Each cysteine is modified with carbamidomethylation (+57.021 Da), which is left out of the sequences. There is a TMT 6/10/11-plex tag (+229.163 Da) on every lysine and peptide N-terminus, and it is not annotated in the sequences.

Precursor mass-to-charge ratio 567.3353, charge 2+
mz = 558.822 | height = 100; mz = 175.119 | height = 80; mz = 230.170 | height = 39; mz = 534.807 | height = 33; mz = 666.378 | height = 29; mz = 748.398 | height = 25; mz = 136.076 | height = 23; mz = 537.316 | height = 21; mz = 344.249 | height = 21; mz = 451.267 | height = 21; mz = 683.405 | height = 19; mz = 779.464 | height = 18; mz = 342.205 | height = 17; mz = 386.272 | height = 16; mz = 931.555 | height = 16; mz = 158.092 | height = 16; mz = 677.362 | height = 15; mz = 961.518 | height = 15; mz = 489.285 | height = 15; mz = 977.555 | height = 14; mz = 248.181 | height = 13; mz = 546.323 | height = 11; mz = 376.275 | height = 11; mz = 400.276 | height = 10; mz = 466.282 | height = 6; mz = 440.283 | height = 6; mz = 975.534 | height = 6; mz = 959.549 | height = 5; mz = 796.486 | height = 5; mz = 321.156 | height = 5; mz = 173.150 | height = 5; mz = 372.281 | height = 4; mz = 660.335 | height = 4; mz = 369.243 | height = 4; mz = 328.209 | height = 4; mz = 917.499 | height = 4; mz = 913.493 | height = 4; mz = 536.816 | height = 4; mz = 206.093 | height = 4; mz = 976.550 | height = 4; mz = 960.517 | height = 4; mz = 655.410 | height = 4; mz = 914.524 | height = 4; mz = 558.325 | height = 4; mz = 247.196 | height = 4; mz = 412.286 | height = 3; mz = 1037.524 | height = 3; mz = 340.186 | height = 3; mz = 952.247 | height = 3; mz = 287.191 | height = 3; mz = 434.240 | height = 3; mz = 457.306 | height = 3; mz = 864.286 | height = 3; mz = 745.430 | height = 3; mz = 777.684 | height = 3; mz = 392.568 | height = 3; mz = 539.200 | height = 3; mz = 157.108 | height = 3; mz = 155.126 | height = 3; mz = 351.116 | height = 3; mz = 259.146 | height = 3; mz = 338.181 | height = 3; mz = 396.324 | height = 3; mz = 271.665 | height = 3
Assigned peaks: 558.82: precursor-NH3^2+; 175.12: y1; 230.17: tag ion; 666.38: b4-NH3; 748.40: y6; 136.08: imm(Y); 451.27: y3; 683.41: b4; 779.46: b5-NH3; 342.21: b4^2+; 386.27: b1; 931.56: a6; 158.09: y1-NH3; 677.36: y5; 440.28: b2-NH3; 959.55: b6; 796.49: b5; 321.16: y2-NH3; 660.34: y5-NH3; 655.41: a4; 558.33: precursor-H2O^2+; 340.19: PEL internal; 434.24: y3-NH3; 457.31: b2; 157.11: y1-H2O; 338.18: y2
Proposed sequence: RAPELYR
How sure: high
Lower-ranked matches: none close
Molecular formula: C48[13C]4H85N14[15N]O13; Theoretical neutral mass: 1132.6556 Da; Precursor error: +0.4 ppm; Intensity explained: 64%; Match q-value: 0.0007; Neutral mass: 1132.656 Da

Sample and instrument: Source organism: Homo sapiens. Experimental condition: material: lung tissue; clinical group: never-smoker lung adenocarcinoma without EGFR or ALK alteration; extract: tryptic peptides, high-pH reversed-phase fraction, global proteome; fraction: 12. Digest: trypsin. Acquisition details: instrument Q Exactive, fragmentation HCD.